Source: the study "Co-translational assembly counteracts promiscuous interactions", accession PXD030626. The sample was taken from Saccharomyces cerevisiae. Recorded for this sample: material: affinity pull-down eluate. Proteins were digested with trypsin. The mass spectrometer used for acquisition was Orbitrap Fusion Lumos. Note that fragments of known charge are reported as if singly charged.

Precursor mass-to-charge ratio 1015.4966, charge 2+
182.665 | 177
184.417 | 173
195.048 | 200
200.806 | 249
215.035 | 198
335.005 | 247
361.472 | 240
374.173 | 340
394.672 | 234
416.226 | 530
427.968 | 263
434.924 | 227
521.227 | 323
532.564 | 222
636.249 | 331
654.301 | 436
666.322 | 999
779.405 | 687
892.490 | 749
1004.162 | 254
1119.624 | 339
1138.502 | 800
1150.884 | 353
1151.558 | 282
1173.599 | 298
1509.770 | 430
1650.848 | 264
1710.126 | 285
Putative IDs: {"[Formyl]-YSLEDFQNIIISYGPSR": "outside chance, 35%"}
Labelled peaks: 374.173 [b3-H2O], 416.226 [y4], 521.227 [b4], 636.249 [b5], 666.322 [y6], 779.405 [y7], 892.490 [y8], 1119.624 [y10], 1138.502 [b9], 1509.770 [y13]